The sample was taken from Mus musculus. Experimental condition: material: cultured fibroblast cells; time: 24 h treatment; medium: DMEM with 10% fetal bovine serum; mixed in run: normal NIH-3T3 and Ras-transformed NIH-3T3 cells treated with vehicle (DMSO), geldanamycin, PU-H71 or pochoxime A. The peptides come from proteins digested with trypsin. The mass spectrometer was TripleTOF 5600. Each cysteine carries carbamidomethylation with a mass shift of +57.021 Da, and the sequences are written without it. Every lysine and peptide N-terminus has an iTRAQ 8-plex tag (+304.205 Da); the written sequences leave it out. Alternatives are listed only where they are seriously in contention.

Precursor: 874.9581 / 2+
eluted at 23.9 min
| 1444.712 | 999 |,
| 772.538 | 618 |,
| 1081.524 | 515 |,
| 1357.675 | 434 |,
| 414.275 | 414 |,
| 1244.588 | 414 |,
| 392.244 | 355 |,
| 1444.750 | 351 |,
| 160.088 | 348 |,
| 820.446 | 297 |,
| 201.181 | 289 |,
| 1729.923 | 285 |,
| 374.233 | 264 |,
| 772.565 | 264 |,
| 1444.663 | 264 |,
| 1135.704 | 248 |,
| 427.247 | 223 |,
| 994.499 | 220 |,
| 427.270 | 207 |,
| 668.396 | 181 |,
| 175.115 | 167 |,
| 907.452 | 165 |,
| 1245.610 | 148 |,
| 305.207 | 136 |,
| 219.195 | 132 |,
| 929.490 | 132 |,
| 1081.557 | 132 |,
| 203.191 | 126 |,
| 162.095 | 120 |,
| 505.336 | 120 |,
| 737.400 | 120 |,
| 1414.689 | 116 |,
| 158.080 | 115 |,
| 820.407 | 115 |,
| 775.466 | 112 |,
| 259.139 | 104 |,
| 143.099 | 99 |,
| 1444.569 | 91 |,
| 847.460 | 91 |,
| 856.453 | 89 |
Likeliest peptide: SLYSSSPGGAYVTR [0.90]
PTMs: only the fixed ones; Calculated monoisotopic mass: 1747.9048 Da; Precursor error: -1.8 ppm; Bond coverage: 6 of 13; Protein: Vimentin (Vim, P20152); Measured neutral mass: 1747.902 Da
Peak identities: y11 1081.524, y13 1357.675, y12 1244.588, b1 392.244, y8 820.446, y10 994.499, b3 668.396, y9 907.452, b6 929.490, b2 505.336, b4-18 737.400, y2-17 259.139